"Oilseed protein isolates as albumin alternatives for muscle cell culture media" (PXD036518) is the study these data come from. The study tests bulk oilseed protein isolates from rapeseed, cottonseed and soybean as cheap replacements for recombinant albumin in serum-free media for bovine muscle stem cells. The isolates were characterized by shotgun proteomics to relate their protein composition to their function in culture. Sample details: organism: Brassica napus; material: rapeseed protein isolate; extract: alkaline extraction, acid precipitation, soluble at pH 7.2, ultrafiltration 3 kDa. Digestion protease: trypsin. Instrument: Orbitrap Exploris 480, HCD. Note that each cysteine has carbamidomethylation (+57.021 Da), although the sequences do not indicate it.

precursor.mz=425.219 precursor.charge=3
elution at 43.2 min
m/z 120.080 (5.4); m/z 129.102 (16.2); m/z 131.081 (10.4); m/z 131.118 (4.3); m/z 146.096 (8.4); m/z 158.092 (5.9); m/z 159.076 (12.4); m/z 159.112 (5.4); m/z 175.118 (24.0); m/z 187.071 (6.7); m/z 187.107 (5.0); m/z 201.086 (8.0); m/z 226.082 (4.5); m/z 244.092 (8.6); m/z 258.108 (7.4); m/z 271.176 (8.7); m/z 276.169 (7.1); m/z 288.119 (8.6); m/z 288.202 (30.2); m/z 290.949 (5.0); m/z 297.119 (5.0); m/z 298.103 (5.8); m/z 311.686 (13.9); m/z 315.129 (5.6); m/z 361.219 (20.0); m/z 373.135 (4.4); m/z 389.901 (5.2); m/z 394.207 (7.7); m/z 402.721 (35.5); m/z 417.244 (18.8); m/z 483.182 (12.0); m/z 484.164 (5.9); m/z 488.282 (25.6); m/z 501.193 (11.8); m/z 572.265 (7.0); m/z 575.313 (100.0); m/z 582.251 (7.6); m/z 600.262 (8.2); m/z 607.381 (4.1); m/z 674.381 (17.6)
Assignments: y1 +R 175.118; y2 +L 288.202; y3 +E 417.244; y4 +A 488.282; y5 +S 575.313; y6 +V 674.381; b2 +QD 244.092; b3 +A 315.129; b5 +EG 501.193; b6 +V 600.262; y1-NH3 158.092; y2-NH3 271.176; b2-H2O 226.082; b3-H2O 297.119; b3-NH3 298.103; b5-H2O 483.182; b5-NH3 484.164; b6-H2O 582.251; a6 572.265; internal SA-CO 131.081; internal SA 159.076; internal VS-CO 159.112; internal DA 187.071; internal VS 187.107; internal AE 201.086; internal AEG 258.108; internal SAE 288.119; internal DAEG 373.135
Call: QDAEGVVSAELR (very high)
Modifications: none; Chemical formula: C52H88N16O21; Observed mass: 1272.635 Da